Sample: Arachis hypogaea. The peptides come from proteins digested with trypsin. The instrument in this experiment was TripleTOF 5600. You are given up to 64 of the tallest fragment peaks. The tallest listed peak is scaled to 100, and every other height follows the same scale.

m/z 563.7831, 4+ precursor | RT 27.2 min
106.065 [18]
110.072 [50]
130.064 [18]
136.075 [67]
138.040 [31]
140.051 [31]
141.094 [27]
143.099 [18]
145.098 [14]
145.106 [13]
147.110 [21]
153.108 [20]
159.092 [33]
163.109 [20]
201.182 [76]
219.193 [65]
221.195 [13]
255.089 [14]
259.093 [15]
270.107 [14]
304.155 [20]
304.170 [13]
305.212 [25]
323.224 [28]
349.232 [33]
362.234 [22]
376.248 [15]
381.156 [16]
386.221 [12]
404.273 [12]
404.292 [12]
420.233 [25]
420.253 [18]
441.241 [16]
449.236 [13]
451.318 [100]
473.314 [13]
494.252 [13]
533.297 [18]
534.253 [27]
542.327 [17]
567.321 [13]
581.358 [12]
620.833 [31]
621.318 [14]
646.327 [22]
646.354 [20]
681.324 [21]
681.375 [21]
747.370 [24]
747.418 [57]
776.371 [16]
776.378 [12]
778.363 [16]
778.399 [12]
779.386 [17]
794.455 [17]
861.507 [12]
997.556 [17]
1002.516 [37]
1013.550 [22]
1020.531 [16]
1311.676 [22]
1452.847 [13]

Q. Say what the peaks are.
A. 534.253: y4, 681.324: y5, 778.363: y6, 420.233: b1, 747.418: b4, 997.556: b6, 620.833: b9(2+), 1311.676: b10, 110.072: imm(H), 136.075: imm(Y), 305.212: cleaved tag

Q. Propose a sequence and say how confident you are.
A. [+304.2054]-DLVDLHGADAYPFTEER [99%]

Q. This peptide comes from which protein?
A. protein-disulfide reductase (Ahy_B03g062769, A0A444ZVS4), residues 458 to 474 (shared; other genes: 1).

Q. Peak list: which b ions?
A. b1, b4, b6, b9 and b10.